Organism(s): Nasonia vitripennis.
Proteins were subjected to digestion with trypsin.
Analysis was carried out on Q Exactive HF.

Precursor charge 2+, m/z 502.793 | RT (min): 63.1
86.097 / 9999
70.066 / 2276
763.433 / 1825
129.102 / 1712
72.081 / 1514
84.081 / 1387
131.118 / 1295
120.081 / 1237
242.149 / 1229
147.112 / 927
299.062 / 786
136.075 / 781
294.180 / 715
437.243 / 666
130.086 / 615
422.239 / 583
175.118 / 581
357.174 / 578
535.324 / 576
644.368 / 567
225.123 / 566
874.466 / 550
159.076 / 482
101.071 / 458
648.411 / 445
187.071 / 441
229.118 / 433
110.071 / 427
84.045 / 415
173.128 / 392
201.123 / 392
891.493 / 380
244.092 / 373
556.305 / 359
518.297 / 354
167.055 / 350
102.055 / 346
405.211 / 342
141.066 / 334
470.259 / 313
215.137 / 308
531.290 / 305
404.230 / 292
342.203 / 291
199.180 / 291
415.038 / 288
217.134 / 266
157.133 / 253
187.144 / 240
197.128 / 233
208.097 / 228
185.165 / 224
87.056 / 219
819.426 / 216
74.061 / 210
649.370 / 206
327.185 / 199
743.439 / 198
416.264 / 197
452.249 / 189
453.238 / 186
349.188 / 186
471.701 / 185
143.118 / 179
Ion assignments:
| m/z | ion |
|---|---|
| 147.112 | y1+ +K |
| 294.180 | y2+ +F |
| 422.239 | y3+ +Q |
| 535.324 | y4+ +L |
| 648.411 | y5+ +I |
| 763.433 | y6+ +D |
| 891.493 | y7+ +Q |
| 242.149 | b2+ +IQ |
| 357.174 | b3+ +D |
| 470.259 | b4+ +I |
| 129.102 | y1-H2O+ |
| 130.086 | y1-NH3+ |
| 404.230 | y3-H2O+ |
| 405.211 | y3-NH3+ |
| 518.297 | y4-NH3+ |
| 874.466 | y7-NH3+ |
| 437.243 | y7-H2O++ |
| 225.123 | b2-NH3+ |
| 452.249 | b4-H2O+ |
| 453.238 | b4-NH3+ |
| 201.123 | DI-CO internal |
| 229.118 | DI internal |
| 244.092 | QD internal |
| 342.203 | DIL internal |
| 84.045 | imm(Q-NH3) |
| 84.081 | imm(K-NH3) |
| 86.097 | imm(L/I) |
| 101.071 | imm(Q) |
| 120.081 | imm(F) |
Matches:
1) IQDILQFK 0.99
Formula: C47H77N11O13; Calculated monoisotopic mass: 1003.5702 Da; Explained intensity: 64%
Probable second peptide in the scan: AGKIDAPLVLDQLR (3+), giving y1+ 175.118, y3+ 416.264, y4+ 531.290, b6+ 556.305, y5+ 644.368, y6+ 743.439